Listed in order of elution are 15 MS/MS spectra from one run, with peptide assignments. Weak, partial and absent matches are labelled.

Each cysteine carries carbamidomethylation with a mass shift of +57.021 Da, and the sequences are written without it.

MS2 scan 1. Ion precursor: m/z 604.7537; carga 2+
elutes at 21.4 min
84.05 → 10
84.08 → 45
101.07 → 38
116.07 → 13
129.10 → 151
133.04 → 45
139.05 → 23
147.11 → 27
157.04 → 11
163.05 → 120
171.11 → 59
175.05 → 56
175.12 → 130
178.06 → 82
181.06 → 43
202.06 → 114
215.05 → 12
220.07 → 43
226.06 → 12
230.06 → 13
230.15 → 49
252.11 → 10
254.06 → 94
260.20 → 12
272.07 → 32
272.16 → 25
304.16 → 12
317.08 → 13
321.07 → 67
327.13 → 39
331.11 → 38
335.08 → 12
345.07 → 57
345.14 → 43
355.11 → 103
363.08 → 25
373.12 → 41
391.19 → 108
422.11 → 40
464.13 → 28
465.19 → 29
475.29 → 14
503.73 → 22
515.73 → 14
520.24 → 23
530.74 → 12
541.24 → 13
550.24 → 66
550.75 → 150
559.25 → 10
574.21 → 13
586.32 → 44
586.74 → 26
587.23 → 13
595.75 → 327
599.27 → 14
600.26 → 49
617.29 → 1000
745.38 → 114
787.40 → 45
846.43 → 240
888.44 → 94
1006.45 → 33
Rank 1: [Acetyl]-CCTKPESER, highly likely, 90%
Fragment matches: E-18 immonium (84.05), K-17 immonium (84.08), C(cam) immonium (133.04), a1 (175.05), y1 (175.12), TK internal (230.15), y4-17^2+ (252.11), y2 (304.16), a2 (335.08), b2-18 (345.07), b5^2+ (345.14), b2 (363.08), y3 (391.19), b3 (464.13), y8^2+ (503.73), y4 (520.24), b4-18 (574.21), p-18^2+ (595.75), y5-18 (599.27), y5-17 (600.26), y5 (617.29), y6 (745.38), y7 (846.43)

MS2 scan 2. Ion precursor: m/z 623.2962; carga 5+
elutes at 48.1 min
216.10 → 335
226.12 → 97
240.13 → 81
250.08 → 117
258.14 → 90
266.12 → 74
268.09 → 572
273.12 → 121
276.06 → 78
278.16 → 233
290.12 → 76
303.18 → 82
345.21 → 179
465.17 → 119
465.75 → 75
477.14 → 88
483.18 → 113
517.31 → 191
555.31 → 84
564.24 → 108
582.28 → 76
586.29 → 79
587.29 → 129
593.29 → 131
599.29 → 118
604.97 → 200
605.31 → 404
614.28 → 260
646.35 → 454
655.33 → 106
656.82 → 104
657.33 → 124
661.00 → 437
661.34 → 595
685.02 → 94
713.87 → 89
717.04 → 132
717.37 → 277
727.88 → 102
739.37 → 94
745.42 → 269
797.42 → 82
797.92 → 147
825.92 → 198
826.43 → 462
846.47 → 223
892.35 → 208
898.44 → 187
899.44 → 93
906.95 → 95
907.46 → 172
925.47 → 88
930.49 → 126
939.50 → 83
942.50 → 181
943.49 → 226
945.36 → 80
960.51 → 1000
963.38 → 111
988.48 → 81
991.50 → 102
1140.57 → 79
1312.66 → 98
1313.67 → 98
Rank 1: VASASGGSCDAPAPAPFN[Deamidated]HRPGSHLDSHRR, more likely than not, 80%; something unlisted, less likely, 20%
Fragment matches: ASG internal (216.10), b3-18 (240.13), b3 (258.14), ASGG internal (273.12), y4^2+ (278.16), y4 (555.31), y15^3+ (605.31), y17^3+ (661.34), y18^3+ (685.02), y19^3+ (717.37), y12^2+ (727.88), b10 (892.35), y15-18^2+ (898.44), y15^2+ (907.46), b11-18 (945.36), b11 (963.38), y17^2+ (991.50)

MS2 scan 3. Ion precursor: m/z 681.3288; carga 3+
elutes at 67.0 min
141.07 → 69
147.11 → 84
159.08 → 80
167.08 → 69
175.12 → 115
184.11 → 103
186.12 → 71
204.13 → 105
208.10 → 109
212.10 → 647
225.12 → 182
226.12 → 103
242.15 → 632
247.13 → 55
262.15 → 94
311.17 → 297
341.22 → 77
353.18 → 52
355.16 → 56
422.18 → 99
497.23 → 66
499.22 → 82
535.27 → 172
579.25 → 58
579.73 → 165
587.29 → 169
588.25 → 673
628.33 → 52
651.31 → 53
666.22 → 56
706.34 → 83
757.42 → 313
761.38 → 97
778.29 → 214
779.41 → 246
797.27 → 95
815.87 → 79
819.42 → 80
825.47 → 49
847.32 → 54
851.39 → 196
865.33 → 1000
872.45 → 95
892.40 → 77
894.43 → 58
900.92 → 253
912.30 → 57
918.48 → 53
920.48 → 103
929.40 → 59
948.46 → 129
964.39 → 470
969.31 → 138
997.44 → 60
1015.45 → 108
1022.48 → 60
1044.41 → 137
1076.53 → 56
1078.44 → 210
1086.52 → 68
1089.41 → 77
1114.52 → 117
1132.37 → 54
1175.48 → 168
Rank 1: LQVASDENYKDPTNLQGK with a sodium ion in place of a proton (+21.982 Da); the site is not settled, about even, 40%; something unlisted, about even, 60%
Fragment matches: y1 (147.11), y2-18 (186.12), y2 (204.13), b2-17 (225.12), b2 (242.15), b3 (341.22), y7 (757.42), y14^2+ (815.87), y15^2+ (851.39), y8 (872.45), y16-17^2+ (892.40), y16^2+ (900.92)

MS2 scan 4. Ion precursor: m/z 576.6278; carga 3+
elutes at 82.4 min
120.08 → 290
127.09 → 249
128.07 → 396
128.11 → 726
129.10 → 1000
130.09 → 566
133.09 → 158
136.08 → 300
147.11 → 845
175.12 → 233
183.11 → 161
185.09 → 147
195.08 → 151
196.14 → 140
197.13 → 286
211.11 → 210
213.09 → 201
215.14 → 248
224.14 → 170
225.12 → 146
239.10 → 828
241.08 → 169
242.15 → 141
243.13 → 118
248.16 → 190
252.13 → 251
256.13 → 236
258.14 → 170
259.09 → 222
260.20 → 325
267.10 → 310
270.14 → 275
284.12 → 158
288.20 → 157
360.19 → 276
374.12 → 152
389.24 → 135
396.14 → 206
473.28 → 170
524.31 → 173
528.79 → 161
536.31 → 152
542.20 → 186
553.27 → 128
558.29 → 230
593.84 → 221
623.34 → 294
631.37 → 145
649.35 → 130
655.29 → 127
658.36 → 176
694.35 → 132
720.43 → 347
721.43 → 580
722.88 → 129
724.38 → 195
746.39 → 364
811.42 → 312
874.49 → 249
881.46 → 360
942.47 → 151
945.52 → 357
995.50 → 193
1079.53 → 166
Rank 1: [Delta:H(2)C(2)]-QEEELQAKDEELLK, highly likely, 85%; something unlisted, less likely, 15%
Fragment matches: a1 (127.09), y1-18 (129.10), y1-17 (130.09), y1 (147.11), a2 (256.13), y2 (260.20), b2-17 (267.10), b2 (284.12), DEE internal (374.12), b3-17 (396.14), y9-17^2+ (528.79), b4 (542.20), y10^2+ (593.84), y5 (631.37), y11-18^2+ (649.35), b5 (655.29), y11^2+ (658.36), y12^2+ (722.88), y6 (746.39), y7 (874.49), y8 (945.52)

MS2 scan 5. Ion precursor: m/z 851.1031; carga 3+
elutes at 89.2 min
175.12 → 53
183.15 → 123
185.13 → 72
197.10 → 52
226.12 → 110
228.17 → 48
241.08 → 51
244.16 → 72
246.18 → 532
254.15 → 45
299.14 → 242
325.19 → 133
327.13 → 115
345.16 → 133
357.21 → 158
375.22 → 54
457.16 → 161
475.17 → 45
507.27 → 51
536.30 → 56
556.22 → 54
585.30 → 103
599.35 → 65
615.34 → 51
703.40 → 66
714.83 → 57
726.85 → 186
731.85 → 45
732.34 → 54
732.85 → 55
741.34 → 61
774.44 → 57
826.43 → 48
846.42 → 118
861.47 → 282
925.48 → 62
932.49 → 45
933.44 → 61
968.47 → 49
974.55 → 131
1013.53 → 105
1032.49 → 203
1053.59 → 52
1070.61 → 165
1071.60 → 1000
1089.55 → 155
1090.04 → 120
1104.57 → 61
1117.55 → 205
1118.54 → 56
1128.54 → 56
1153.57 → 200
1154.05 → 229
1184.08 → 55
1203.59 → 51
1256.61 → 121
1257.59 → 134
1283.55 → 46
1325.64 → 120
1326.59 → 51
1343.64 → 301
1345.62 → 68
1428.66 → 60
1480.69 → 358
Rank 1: ALCAEADRLQQSHPLSASQIQ[Deamidated]VK, highly likely, 95%
Fragment matches: b2 (185.13), y2-18 (228.17), y2 (246.18), b3 (345.16), y3-18 (357.21), y3 (375.22), y10^2+ (536.30), y6 (703.40), b13-18^2+ (731.85), b13-17^2+ (732.34), y7 (774.44), y8 (861.47), b18^2+ (968.47), y9 (974.55), b19^2+ (1032.49), y10-18 (1053.59), y10 (1071.60), b10 (1128.54), b21^2+ (1153.57), y21^2+ (1184.08), b11 (1256.61), b12-18 (1325.64), b12 (1343.64), b13 (1480.69)

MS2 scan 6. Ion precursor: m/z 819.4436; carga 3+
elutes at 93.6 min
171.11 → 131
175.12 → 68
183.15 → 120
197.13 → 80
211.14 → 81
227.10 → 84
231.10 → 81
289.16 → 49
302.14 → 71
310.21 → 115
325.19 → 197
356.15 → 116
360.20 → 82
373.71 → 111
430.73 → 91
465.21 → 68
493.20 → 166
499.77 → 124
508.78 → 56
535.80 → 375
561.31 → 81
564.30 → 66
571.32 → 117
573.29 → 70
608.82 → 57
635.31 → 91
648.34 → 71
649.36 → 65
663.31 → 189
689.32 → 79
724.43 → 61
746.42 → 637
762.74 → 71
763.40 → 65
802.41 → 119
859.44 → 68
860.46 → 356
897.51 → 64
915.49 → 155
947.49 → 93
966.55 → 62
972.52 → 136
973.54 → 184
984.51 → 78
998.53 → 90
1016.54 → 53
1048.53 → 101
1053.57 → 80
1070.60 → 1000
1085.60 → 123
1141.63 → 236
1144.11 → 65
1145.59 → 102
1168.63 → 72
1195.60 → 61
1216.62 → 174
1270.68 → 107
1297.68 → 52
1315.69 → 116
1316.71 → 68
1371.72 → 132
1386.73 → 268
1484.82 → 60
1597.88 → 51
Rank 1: no reliable match

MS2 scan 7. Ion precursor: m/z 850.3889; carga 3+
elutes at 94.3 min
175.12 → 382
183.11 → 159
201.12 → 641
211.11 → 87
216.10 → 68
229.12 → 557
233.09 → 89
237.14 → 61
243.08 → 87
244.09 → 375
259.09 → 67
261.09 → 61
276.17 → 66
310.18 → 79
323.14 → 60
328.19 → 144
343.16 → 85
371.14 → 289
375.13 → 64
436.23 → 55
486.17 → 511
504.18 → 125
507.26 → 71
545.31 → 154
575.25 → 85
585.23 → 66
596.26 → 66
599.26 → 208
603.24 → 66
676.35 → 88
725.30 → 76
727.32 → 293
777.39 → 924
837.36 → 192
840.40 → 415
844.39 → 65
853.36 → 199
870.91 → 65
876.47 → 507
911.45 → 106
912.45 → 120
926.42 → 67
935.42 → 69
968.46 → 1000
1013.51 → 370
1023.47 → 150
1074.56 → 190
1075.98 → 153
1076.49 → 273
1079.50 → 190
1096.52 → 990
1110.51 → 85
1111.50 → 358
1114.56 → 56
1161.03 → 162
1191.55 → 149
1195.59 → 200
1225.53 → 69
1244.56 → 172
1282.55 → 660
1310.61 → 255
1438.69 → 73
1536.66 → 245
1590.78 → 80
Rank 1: EVVAGSHELGQDYEHVTMLQER + a sodium ion in place of a proton (+21.982 Da) (site open), highly likely, 90%
Fragment matches: y1 (175.12), a2 (201.12), b2-18 (211.11), AGS internal (216.10), b2 (229.12), b3-18 (310.18), b3 (328.19), y8^2+ (507.26), y4 (545.31), y5 (676.35), y6 (777.39), b15^2+ (837.36), p-18^3+ (844.39), y14^2+ (870.91), y7 (876.47), y15-18^2+ (926.42), y15^2+ (935.42), y8 (1013.51), y18^2+ (1075.98), y18^2+ isotope (1076.49), y19^2+ (1111.50), y20^2+ (1161.03), b14 (1536.66)

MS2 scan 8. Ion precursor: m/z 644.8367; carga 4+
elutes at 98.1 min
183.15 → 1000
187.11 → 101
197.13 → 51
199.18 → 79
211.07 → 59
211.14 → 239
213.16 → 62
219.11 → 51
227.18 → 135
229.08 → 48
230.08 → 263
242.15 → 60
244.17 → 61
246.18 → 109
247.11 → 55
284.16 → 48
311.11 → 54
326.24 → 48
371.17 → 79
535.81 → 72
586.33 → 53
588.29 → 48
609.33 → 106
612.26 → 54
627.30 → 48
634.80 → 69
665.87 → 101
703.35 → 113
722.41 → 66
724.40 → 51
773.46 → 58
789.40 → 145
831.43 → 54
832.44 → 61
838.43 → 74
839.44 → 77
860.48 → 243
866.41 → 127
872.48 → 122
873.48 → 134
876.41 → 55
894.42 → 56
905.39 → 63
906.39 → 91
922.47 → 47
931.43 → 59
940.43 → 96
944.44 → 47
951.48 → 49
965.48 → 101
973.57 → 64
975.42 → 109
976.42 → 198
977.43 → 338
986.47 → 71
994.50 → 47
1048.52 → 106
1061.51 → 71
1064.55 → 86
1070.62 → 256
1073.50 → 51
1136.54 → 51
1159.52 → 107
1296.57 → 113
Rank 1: [Delta:H(2)C(2)]-ALCAEADRLQQSHPLSASQIQVK, less likely, 35%; something unlisted, more likely than not, 65%
Fragment matches: a2 (183.15), b2 (211.14), y4^2+ (244.17), y2 (246.18), b3 (371.17), y10^2+ (535.81), y7 (773.46), y21^3+ (789.40), y8 (860.48), y9 (973.57), y10 (1070.62), b10-18 (1136.54)

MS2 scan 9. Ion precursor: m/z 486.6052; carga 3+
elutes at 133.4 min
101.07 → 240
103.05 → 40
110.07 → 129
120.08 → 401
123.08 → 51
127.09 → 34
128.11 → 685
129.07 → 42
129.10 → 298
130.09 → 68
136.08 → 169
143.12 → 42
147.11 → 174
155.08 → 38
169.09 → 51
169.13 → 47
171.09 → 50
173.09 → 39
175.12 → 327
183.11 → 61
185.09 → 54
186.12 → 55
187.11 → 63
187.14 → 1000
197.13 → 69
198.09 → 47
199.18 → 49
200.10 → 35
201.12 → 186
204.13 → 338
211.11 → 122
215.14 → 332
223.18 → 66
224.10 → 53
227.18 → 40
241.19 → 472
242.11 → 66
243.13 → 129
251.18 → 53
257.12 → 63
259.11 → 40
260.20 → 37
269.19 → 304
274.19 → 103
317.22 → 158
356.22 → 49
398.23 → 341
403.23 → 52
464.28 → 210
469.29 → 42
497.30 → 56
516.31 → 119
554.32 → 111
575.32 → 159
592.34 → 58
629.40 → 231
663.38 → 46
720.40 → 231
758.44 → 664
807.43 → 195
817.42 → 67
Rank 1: [Acetyl]-LIEVGPSGAQFLGK, highly likely, 85%; something unlisted, less likely, 15%
Fragment matches: Q immonium (101.07), F immonium (120.08), GP-28 internal (127.09), a1 (128.11), GA internal (129.07), y1-18 (129.10), y1-17 (130.09), y1 (147.11), GP internal (155.08), PS internal (185.09), y2-18 (186.12), y2-17 (187.11), AQ internal (200.10), y2 (204.13), IE-28 internal (215.14), GPS-18 internal (224.10), a2 (241.19), GPS internal (242.11), IE internal (243.13), b2-18 (251.18), GAQ internal (257.12), b2 (269.19), y3 (317.22), b3 (398.23), y4 (464.28), b4 (497.30), b5 (554.32), y5-17 (575.32), y5 (592.34), y6 (663.38), y7 (720.40), y8 (807.43)

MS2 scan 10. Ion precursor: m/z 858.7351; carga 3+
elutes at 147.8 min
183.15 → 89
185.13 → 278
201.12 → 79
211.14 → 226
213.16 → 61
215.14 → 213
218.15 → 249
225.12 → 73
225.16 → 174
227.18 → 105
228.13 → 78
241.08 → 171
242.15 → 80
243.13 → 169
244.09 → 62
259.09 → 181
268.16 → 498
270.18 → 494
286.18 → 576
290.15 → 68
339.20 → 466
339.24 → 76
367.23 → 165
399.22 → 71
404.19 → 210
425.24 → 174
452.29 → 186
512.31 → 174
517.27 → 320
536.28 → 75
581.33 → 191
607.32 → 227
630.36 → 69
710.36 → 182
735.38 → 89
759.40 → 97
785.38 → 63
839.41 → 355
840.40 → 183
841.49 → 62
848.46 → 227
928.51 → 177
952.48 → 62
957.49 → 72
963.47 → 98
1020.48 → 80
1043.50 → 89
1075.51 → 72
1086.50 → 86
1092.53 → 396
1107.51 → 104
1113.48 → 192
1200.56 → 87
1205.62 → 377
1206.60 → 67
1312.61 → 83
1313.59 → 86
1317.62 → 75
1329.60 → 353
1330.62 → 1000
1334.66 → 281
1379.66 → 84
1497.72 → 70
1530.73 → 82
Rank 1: [Delta:H(2)C(2)]-IAQLEEELEEEQSNM[Oxidation]ELLNDR, highly likely, 90%
Fragment matches: a2 (183.15), b2 (211.14), y2 (290.15), b3 (339.20), y3 (404.19), b4 (452.29), y4 (517.27), b5 (581.33), y5 (630.36), b6 (710.36), y6 (759.40), b7 (839.41), y8 (1020.48), y9 (1107.51)

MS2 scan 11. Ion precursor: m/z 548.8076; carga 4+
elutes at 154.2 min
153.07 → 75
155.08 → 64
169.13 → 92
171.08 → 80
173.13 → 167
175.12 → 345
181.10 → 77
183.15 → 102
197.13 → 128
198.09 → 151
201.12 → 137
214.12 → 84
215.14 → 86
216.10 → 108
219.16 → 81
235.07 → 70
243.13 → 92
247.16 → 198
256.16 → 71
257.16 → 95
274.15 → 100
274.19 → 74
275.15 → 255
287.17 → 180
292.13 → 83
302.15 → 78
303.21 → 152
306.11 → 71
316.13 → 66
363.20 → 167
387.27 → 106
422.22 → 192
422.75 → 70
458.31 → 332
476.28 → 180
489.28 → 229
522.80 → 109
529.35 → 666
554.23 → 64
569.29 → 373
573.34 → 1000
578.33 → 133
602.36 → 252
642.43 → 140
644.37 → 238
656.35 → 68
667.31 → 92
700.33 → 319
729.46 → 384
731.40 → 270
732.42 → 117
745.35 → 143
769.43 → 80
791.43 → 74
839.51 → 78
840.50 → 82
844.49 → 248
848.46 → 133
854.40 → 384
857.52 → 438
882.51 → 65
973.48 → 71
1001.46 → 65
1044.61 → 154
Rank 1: [Acetyl]-QYKPVVYSNTIQSLAAIVR, more likely than not, 80%; something unlisted, less likely, 20%
Fragment matches: b1 (171.08), y1 (175.12), LAA internal (256.16), y2-17 (257.16), y2 (274.19), b2-18 (316.13), y3 (387.27), y4 (458.31), y5 (529.35), y6 (642.43), y7 (729.46), y8-18 (839.51), y8-17 (840.50), y8 (857.52)

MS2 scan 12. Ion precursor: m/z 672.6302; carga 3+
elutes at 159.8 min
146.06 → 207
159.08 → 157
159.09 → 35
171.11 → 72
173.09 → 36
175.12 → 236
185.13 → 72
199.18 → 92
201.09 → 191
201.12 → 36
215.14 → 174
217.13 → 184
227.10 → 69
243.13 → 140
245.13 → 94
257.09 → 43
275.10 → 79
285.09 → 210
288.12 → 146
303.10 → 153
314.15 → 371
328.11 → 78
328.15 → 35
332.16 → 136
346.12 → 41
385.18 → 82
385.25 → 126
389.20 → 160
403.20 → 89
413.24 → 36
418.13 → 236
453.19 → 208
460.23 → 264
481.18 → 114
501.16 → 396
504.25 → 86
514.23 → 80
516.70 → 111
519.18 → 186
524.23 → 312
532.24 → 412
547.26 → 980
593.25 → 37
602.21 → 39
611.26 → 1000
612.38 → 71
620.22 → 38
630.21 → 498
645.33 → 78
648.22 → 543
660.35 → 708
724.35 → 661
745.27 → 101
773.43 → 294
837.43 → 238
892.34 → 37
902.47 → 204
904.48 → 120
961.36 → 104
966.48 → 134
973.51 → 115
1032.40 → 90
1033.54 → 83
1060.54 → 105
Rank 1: [Acetyl]-MEDTEPFSAELLSAMM[Oxidation]R, about even, 55%; [Acetyl]-MEDTEPFSAELLSAM[Oxidation]MR, less likely, 35%
Localization is not certain.
Fragment matches (top candidate): a1 (146.06), SA internal (159.08), AE-28 internal (173.09), y1 (175.12), AE internal (201.09), LS internal (201.12), EL-28 internal (215.14), PF-28 internal (217.13), y3^2+ (227.10), EL internal (243.13), PF internal (245.13), a2 (275.10), b2-18 (285.09), SAE internal (288.12), b2 (303.10), PFS-18 internal (314.15), EDT-18 internal (328.11), TEP internal (328.15), PFS internal (332.16), EDT internal (346.12), y3-64 (389.20), PFSA internal (403.20), b3 (418.13), y3 (453.19), y4-64 (460.23), b4-18 (501.16), b4 (519.18), y4 (524.23), PFSAE internal (532.24), y5-64 (547.26), y5-18 (593.25), y5 (611.26), a5 (620.22), b5-18 (630.21), PFSAEL internal (645.33), b5 (648.22), y6-64 (660.35), y6 (724.35), b6 (745.27), y7-64 (773.43), y7 (837.43), b7 (892.34), y8-64 (902.47), b8-18 (961.36), y8 (966.48), y9-64 (973.51), b9-18 (1032.40), y10-64 (1060.54)

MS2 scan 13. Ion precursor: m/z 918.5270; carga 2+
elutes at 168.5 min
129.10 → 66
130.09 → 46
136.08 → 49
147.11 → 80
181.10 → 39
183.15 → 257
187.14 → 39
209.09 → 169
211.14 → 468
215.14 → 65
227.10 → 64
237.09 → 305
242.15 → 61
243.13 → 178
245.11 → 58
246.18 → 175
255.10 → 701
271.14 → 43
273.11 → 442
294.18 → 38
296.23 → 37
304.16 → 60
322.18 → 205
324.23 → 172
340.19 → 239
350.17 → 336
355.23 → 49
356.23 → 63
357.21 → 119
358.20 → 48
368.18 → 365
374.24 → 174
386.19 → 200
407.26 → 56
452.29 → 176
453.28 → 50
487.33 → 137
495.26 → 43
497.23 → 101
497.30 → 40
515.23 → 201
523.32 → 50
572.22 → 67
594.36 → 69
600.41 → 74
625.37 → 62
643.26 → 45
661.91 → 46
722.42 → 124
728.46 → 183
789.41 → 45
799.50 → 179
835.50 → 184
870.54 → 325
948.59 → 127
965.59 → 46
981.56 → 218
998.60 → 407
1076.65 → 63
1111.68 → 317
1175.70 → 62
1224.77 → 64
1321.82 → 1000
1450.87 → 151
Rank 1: [Acetyl]-ETLEPLIQAAQLLQVK, highly likely, 85%; something unlisted, less likely, 15%
Fragment matches: y1-18 (129.10), y1-17 (130.09), y1 (147.11), PL-28 internal (183.15), TL-28 internal (187.14), EP-18 internal (209.09), PL internal (211.14), TL internal (215.14), EP internal (227.10), IQ internal (242.15), LE internal (243.13), a2 (245.11), y2 (246.18), b2-18 (255.10), QAA internal (271.14), b2 (273.11), LEP-18 internal (322.18), PLI internal (324.23), LEP internal (340.19), LIQ internal (355.23), y3-18 (356.23), y3-17 (357.21), a3 (358.20), b3-18 (368.18), y3 (374.24), b3 (386.19), PLIQ internal (452.29), y4 (487.33), b4 (515.23), PLIQA internal (523.32), PLIQAA internal (594.36), y5 (600.41), y6 (728.46), y7 (799.50), y8 (870.54), y9-17 (981.56), y9 (998.60), y10 (1111.68), y11 (1224.77), y12 (1321.82)

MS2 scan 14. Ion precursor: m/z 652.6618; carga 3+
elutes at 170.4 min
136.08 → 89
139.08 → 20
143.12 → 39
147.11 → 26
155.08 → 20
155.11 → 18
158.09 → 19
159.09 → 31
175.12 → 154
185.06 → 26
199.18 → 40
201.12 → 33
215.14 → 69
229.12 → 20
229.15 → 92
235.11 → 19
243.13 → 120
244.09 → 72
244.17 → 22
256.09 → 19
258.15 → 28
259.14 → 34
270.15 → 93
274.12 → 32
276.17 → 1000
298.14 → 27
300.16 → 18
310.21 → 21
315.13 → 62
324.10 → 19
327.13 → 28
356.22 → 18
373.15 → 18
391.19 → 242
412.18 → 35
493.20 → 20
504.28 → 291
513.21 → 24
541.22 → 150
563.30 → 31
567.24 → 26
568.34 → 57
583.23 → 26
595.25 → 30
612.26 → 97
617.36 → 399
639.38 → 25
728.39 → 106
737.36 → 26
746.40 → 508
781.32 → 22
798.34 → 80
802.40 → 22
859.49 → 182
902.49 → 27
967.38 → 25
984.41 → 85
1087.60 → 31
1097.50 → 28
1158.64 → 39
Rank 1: D[Dehydrated]SLNEAWADLLELLDTR, about even, 40%; DS[Dehydrated]LNEAWADLLELLDTR, less likely, 35%; DSLNE[Dehydrated]AWADLLELLDTR, less likely, 10%
Localization is not certain.
Fragment matches (top candidate): y1-17 (158.09), W immonium (159.09), y1 (175.12), b2 (185.06), SL internal (201.12), LE-28 internal (215.14), DL internal (229.12), LE internal (243.13), NE internal (244.09), y2-17 (259.14), a3 (270.15), y2 (276.17), b3 (298.14), ADL internal (300.16), NEA internal (315.13), LLE internal (356.22), WAD internal (373.15), y3 (391.19), b4 (412.18), y4 (504.28), b5 (541.22), b6 (612.26), y5 (617.36), y6-18 (728.39), y6 (746.40), b7-17 (781.32), b7 (798.34), y7 (859.49), b9-17 (967.38), b9 (984.41), y9 (1087.60), b10 (1097.50), y10 (1158.64)

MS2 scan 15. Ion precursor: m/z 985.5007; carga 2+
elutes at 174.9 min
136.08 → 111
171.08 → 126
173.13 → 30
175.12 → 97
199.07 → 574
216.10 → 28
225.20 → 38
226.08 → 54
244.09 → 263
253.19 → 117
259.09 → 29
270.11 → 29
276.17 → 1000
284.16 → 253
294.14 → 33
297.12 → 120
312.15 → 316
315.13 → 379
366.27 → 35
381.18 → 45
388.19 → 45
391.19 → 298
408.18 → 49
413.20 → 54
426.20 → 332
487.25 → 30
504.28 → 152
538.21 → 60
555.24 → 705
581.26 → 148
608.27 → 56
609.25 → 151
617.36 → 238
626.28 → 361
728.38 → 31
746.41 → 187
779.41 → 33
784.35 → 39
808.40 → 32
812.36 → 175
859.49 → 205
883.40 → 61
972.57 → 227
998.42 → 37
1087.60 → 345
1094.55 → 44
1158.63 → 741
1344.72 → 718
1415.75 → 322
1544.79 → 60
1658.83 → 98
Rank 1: [Delta:H(2)C(2)]-DGLNEAWADLLELIDTR, more likely than not, 75%; something unlisted, less likely, 25%
Fragment matches: a2 (171.08), y1 (175.12), b2 (199.07), NE-28 internal (216.10), NE-18 internal (226.08), NE internal (244.09), y2 (276.17), a3 (284.16), b3-18 (294.14), NEA-18 internal (297.12), b3 (312.15), NEA internal (315.13), y3 (391.19), b4-18 (408.18), b4 (426.20), y4-17 (487.25), y4 (504.28), b5-17 (538.21), b5 (555.24), b6-18 (608.27), b6-17 (609.25), y5 (617.36), b6 (626.28), y6 (746.41), b7 (812.36), y7 (859.49), b8 (883.40), y8 (972.57), b9 (998.42), y9 (1087.60), y10 (1158.63), y11 (1344.72), y12 (1415.75), y13 (1544.79), y14 (1658.83)

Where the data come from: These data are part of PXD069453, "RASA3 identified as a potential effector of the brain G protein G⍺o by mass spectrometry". The biological source of the sample is Mus musculus. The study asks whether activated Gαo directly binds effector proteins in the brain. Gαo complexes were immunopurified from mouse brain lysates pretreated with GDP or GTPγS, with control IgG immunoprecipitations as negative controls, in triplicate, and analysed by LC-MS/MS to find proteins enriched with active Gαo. The digest was prepared with trypsin. The instrument used was Q Exactive Plus.